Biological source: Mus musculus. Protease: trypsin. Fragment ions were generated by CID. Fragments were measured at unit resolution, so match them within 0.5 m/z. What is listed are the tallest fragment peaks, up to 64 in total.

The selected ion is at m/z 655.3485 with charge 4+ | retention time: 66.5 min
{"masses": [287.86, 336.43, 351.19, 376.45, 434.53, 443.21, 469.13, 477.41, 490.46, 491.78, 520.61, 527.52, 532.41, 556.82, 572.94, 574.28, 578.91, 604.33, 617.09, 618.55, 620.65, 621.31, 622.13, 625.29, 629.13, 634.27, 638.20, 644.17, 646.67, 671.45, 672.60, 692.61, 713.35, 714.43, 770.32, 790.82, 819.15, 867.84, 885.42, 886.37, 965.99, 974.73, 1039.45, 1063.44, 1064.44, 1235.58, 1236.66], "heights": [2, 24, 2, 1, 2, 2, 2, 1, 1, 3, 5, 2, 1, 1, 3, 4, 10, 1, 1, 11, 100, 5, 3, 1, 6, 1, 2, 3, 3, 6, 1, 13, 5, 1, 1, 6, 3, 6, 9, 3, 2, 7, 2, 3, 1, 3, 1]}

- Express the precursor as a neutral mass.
  Taking the proton mass 1.00728 off the m/z and then multiplying by 4 gives 2617.365 Da.

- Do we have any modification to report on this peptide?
  Yes, as follows: a TMT 6/10/11-plex tag on the N-terminus and a TMT 6/10/11-plex tag on K22.

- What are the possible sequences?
  [+229.1629]-SSPPATDPGPVPSSPSQEPPTK[+229.1629] (confidence 0.99)

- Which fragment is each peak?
  287.86 is y3++ | 336.43 is y4++ | 574.28 is y3 | 618.55 is b11++ | 671.45 is y4 | 672.60 is y4 iso1 | 692.61 is y11++ | 819.15 is y14++ | 885.42 is b7 | 886.37 is b7 iso1 | 974.73 is b18++ | 1235.58 is b11 | 1236.66 is b11 iso1

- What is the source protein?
  UBX domain-containing protein 1 (Ubxn1, Q922Y1), residues 187 to 208.

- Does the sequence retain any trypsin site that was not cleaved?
  No missed cleavages.

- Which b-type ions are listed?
  b7, b11 and b18.